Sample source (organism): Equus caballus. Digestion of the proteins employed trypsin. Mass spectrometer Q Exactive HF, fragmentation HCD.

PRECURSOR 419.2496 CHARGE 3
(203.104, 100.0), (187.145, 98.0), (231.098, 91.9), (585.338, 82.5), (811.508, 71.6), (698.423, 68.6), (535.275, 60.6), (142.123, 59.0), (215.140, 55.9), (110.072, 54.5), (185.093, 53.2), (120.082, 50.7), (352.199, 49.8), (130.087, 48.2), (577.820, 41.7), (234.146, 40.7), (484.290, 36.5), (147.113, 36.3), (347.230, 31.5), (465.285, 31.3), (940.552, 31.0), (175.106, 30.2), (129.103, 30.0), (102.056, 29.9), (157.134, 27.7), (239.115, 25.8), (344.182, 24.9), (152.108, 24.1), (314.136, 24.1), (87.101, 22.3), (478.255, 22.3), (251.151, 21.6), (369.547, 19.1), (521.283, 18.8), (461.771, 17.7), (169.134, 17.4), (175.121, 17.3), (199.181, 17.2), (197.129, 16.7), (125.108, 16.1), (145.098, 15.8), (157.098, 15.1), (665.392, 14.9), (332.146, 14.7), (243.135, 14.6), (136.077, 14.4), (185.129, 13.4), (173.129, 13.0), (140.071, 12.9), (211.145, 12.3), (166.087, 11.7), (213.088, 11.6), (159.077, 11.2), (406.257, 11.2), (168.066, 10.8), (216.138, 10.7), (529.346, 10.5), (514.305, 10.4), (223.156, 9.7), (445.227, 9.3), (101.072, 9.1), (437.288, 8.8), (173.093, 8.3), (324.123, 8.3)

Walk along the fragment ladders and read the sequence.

Since the precursor at m/z 419.2496 has charge 3+, its neutral mass is 1254.727 Da.

Starting from water plus a proton (19.018), the y series reads from the C-terminus:
y1 147.113: +128.095 = K
y2 234.146: +87.033 = S
y3 347.230: +113.084 = L/I
y4 484.290: +137.060 = H
y5 585.338: +101.048 = T
y6 698.423: +113.085 = L/I
y7 811.508: +113.085 = L/I
y8 940.552: +129.044 = E
From the last y ion to the whole peptide (MH+): 315.18 = a gap, left open

Start at 1.007 (a proton) and follow the b series from the N-terminus:
b2 215.140: +214.133 = a gap that fits L/I + T (order open)
b4 445.227: +230.087 = a gap that fits E + T (order open)

Between the cleavages of b 215.140 and y 940.552, by the precursor mass: 101.05 = T

That gives {214.133}TELLTHLSK; these steps do not settle the rest. Any L could be I.

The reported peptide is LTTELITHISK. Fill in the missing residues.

LT accounts for the 214.133 gap (calc. 214.132).
Total: 1254.718 Da calculated, 1254.727 Da from the precursor.

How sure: almost certain, 99%
Fragment annotation:
mz,ion
147.113,y1
234.146,y2
347.230,y3
484.290,y4
585.338,y5
698.423,y6
811.508,y7
406.257,y7(2+)
940.552,y8
215.140,b2
445.227,b4
129.103,y1-18
130.087,y1-17
216.138,y2-18
461.771,y8-18(2+)
197.129,b2-18
187.145,a2
314.136,TTE-18 internal
332.146,TTE internal
344.182,TEL internal
352.199,ITH internal
465.285,LITH internal
102.056,imm(E)
110.072,imm(H)